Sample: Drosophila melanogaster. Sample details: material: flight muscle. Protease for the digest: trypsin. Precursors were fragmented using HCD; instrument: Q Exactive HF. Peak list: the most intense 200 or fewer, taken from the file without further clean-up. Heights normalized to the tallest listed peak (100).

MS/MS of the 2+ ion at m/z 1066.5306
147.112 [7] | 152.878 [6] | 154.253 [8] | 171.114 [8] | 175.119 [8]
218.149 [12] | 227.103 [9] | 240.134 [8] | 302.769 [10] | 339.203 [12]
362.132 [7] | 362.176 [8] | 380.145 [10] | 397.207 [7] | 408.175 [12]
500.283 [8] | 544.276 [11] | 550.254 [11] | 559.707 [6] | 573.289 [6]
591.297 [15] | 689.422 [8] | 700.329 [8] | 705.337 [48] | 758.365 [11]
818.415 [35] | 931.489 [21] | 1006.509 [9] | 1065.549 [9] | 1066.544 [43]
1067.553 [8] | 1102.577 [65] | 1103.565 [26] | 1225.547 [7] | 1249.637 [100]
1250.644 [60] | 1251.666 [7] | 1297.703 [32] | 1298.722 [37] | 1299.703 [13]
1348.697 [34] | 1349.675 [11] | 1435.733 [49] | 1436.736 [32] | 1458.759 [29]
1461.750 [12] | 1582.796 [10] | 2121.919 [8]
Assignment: AVYDTFSVFGNILNC(cam)NVAK, 0.99
Modifications: carbamidomethylation on C15; Formula: C96H146N24O29S; Mass error: +2.7 ppm; Bonds covered: 12 of 18; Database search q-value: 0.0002; Species: Drosophila melanogaster; Residues the ladder does not order: A1-V2, Y3-T5, G10-N11, C15-V17
Fragment annotation:
y11: 1249.637
y10: 1102.577
y11 isotope: 1250.644
y13: 1435.733
y6: 705.337
y7: 818.415
y12: 1348.697
y13 isotope: 1436.736
y8: 931.489
y5: 591.297
y2: 218.149
b5: 550.254
int. YDT: 380.145
y14: 1582.796
b2: 171.114
int. YDT-H2O: 362.132
y1: 147.112